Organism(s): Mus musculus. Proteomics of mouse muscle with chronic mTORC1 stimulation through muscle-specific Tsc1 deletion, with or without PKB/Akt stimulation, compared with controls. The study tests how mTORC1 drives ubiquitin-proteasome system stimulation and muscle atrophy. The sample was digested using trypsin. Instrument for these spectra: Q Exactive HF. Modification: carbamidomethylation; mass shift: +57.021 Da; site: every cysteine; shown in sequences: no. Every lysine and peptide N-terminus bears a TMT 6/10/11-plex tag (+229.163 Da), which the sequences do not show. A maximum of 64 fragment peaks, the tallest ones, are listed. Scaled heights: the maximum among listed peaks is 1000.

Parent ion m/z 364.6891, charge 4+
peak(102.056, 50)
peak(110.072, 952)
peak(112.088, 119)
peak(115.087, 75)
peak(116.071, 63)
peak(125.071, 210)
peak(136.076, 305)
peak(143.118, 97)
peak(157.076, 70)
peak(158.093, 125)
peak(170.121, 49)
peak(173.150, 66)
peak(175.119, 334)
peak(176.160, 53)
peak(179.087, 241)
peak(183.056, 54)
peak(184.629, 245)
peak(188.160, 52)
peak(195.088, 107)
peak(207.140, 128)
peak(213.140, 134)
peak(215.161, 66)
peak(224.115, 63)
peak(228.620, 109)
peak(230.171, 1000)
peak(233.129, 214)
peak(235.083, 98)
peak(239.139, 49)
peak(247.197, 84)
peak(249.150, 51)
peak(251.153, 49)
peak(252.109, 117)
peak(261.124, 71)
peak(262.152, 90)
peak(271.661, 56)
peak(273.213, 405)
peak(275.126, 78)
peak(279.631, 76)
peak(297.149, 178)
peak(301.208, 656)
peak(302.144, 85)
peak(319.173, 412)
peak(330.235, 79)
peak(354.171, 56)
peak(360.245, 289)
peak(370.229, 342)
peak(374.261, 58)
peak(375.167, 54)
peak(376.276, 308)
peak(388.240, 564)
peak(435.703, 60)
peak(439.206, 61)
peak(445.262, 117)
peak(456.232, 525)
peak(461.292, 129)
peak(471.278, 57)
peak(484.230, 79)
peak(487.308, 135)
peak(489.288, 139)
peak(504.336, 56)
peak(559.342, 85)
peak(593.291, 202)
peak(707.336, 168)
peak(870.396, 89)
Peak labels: y_1 at 175.12, y_2 at 262.15, y_3 at 319.17, y_4 at 456.23, y_4++ at 228.62, y_5 at 593.29, y_5++ at 297.15, y_6 at 707.34, y_6++ at 354.17, y_7 at 870.40, y_7++ at 435.70, y_8++ at 484.23, b_1 at 301.21, b_2 at 388.24, b_3 at 489.29, y_1-NH3 at 158.09, y_3-NH3 at 302.14, y_4-NH3 at 439.21, b_2-H2O at 370.23, b_3-H2O at 471.28, a_1 at 273.21, a_2 at 360.25, a_3 at 461.29, internal HG at 195.09, internal NH-CO at 224.12, internal PY-CO at 233.13, internal NH at 252.11, internal PY at 261.12, internal HH at 275.13, internal PYN at 375.17, imm(H) at 110.07, imm(R-NH3) at 112.09, imm(Y) at 136.08, intact tag at 230.17
Sequences that fit:
  ASTPYNHHGSR (prob. 0.99)
Mods: only the fixed ones; Formula: C59[13C]4H95N20[15N]O19; Theoretical neutral mass: 1454.7218 Da; Error: +3.8 ppm; Share of listed intensity explained: 74%; Cleavages seen: 10 of 10; Observed mass: 1454.727 Da